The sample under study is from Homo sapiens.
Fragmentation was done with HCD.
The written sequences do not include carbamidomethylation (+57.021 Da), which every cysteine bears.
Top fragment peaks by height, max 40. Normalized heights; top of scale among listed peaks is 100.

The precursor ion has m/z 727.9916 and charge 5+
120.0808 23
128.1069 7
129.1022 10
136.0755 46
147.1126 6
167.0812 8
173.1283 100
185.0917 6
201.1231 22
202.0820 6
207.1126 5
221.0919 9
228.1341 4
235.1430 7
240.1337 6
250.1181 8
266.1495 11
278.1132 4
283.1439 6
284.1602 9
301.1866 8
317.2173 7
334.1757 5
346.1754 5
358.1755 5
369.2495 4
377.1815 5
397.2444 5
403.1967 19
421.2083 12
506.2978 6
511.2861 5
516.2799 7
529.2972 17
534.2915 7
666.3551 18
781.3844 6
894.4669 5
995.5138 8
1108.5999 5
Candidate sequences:
  SIYGIPSVINSANYVYFLGLEKVLTLDHPDAVK: highly likely, 90%
Molecular formula: C170H263N39O49; Error: -1.9 ppm; Measured neutral mass: 3634.922 Da; Order not fixed by the main ion series: S1-I2, Y3-G4, P6-V23, P29-D30, A31-V32
Assignments: 120.0808 is F immonium | 129.1022 is y1-H2O | 136.0755 is Y immonium | 147.1126 is y1 | 167.0812 is internal PS-H2O | 173.1283 is a2 | 185.0917 is internal PS | 201.1231 is b2 | 202.0820 is internal NS | 221.0919 is internal YG | 228.1341 is internal IN | 250.1181 is internal NY-CO | 266.1495 is internal PSV-H2O | 278.1132 is internal NY | 284.1602 is internal PSV | 317.2173 is y3 | 334.1757 is internal IYG | 346.1754 is b3-H2O | 377.1815 is internal NYV | 397.2444 is internal IPSV | 403.1967 is b4-H2O | 421.2083 is b4 | 506.2978 is a5 | 511.2861 is y5-H2O | 516.2799 is b5-H2O | 529.2972 is y5 | 534.2915 is b5 | 666.3551 is y6 | 781.3844 is y7 | 894.4669 is y8 | 995.5138 is y9 | 1108.5999 is y10